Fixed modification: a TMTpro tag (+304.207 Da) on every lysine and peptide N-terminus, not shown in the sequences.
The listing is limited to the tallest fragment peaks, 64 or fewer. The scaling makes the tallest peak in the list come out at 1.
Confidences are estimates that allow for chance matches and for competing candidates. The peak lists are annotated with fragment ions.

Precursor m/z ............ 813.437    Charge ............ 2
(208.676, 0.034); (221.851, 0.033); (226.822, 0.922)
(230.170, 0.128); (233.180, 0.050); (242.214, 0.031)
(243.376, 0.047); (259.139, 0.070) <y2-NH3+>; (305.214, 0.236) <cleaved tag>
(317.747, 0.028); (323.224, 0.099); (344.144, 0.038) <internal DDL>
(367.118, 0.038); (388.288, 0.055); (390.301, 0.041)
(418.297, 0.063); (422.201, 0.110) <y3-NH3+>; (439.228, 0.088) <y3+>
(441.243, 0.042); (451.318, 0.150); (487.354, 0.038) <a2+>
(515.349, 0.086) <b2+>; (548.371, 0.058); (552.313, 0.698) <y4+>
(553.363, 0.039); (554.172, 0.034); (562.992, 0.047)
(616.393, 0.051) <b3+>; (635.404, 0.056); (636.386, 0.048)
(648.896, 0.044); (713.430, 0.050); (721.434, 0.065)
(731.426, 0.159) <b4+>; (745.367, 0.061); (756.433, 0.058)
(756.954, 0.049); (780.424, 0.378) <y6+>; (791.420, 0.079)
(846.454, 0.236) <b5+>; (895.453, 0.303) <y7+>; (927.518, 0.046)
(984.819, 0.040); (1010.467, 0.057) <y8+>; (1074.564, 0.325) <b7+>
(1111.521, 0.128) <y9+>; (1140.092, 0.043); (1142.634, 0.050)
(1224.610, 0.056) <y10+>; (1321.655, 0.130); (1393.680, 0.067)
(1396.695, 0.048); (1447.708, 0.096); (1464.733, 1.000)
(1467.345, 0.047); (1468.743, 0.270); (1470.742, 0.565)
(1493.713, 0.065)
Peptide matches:
- PITDDLDIYTR: 0.99
Calculated mass: 1624.8633 Da
Share of listed intensity explained: 38%
Bond coverage: 7 of 10
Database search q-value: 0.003
Measured neutral mass: 1624.859 Da
Termini: one end was not made by the enzyme
Order not fixed by the main ion series: L6-D7, Y9-R11

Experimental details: Proteins were digested with trypsin. MS/MS acquired on Orbitrap Fusion Lumos.